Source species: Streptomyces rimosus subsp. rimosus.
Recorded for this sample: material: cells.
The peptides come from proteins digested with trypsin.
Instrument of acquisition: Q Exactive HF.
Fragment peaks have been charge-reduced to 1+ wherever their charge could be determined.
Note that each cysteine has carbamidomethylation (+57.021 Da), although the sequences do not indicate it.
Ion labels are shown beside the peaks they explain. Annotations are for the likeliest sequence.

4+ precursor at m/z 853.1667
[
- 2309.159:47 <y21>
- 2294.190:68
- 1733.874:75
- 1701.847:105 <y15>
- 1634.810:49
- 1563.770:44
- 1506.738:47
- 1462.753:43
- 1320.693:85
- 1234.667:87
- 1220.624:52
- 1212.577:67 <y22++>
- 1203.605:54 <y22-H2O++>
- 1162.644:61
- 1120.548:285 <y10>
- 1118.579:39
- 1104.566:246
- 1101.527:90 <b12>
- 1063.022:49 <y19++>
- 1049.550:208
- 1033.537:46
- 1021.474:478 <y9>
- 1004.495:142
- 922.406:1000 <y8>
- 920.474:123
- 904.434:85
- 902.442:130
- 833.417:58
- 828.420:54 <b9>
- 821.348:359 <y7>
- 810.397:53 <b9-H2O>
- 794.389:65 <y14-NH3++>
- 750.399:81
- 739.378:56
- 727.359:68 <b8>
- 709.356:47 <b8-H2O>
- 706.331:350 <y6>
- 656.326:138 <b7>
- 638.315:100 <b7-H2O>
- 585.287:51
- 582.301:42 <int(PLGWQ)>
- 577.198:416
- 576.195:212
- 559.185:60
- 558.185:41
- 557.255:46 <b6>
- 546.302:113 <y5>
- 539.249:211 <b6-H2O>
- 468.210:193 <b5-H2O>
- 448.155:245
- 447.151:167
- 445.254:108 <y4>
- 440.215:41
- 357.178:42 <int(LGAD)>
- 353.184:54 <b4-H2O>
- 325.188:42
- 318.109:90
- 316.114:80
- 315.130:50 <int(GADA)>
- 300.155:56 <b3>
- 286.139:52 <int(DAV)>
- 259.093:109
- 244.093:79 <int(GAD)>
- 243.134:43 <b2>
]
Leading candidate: ELGADAVATSADALTANHPLGWQVVTDCTGNVR 0.99
Formula: C144H229N43O51S | Monoisotopic mass: 3408.6368 Da | Precursor error: +0.3 ppm | Protein match: 2-deoxy-scyllo-inosamine dehydrogenase (neoA1, A0ABY3YUB6) | Location: 203-235 | Taxon: Streptomyces rimosus